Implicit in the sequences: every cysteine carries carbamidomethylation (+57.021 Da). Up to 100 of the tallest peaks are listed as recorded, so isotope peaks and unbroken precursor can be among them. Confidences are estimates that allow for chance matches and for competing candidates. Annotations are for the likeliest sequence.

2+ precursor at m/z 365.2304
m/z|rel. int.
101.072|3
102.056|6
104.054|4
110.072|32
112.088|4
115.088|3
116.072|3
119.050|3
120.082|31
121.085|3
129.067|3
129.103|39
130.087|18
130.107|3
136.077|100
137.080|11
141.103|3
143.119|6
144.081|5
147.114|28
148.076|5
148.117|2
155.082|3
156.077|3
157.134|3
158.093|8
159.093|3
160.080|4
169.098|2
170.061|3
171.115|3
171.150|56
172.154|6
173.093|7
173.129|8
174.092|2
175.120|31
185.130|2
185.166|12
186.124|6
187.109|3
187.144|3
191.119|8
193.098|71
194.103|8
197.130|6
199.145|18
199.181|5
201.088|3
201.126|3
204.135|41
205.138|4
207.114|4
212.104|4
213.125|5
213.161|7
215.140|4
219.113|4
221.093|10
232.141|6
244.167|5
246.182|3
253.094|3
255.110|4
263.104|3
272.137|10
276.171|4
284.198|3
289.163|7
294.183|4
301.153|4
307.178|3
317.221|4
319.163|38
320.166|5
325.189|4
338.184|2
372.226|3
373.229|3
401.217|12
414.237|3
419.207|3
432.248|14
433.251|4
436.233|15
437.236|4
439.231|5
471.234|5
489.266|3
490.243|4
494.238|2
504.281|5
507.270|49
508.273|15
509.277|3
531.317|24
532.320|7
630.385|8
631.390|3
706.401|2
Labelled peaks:
mz,ion
147.114,y1 +K
204.135,y2 +G
319.163,y3 +D
432.248,y4 +I
531.317,y5 +V
630.385,y6 +V
199.145,b2 +VV
129.103,y1-H2O
130.087,y1-NH3
186.124,y2-H2O
187.109,y2-NH3
301.153,y3-H2O
414.237,y4-H2O
171.150,a2
130.107,y1-H2O 13C
148.117,y1 13C
172.154,a2 13C
205.138,y2 13C
320.166,y3 13C
433.251,y4 13C
532.320,y5 13C
631.390,y6 13C
Possible identities:
* VVVIDGK | 0.99
Modified residues: none
Chemical formula: C33H60N8O10
Calculated monoisotopic mass: 728.4432 Da
Precursor error: +4.1 ppm
Matched intensity: 34%
Backbone bonds with an ion: 6 of 6
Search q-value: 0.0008
Taxon: Candida albicans
Observed mass: 728.446 Da

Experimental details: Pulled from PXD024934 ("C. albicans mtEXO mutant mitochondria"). Sample organism: Candida albicans. Protease for the digest: trypsin. The instrument was LTQ Orbitrap Elite, and the fragmentation method was HCD.